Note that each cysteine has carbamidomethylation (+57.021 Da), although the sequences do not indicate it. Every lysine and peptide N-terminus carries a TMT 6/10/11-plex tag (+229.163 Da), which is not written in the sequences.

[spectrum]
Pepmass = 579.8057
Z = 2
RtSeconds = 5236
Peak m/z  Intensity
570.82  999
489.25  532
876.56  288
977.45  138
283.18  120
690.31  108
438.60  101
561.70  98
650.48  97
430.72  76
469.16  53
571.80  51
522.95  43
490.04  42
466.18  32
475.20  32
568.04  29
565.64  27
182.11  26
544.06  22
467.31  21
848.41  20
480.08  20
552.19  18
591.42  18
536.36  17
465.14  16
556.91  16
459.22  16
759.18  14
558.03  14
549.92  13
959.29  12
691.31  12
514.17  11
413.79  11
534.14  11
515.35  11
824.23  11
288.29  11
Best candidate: FVDVWTY
Confidence: 0.95
Could also be: n/a
Mods: only the fixed ones | Elemental formula: C55[13C]4H80N9[15N]O14 | Precursor mass error: +0.7 ppm | Share of listed intensity explained: 55% | Backbone bonds with an ion: 3 of 6 | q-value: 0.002 | Measured neutral mass: 1157.597 Da | Cleavage: one end was not made by the enzyme
Matched peaks: [(182.11, "y1"), (283.18, "y2"), (469.16, "y3"), (690.31, "b4"), (876.56, "b5"), (977.45, "b6"), (848.41, "a5"), (570.82, "prec-H2O^2"), (691.31, "b4 M+1")]

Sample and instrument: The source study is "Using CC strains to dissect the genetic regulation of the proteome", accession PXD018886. Biological source: Mus musculus. Liver lysed in urea/EPPS, reduced, alkylated, Lys-C/trypsin digested, TMT11plex labelled with pooled reference channel, basic pH reversed-phase fractionation (12 of 24 fractions), nanoLC on Accucore C18, Orbitrap Fusion Lumos SPS-MS3. Recorded for this sample: material: liver; strain: Collaborative Cross inbred strains (mixed); mixed: 10 Collaborative Cross mice of both sexes plus pooled reference channel. Digestion protease: trypsin. The spectra come from Orbitrap Fusion Lumos, and fragmentation was by CID. Fragment masses are of low resolution, good to about 0.5 m/z.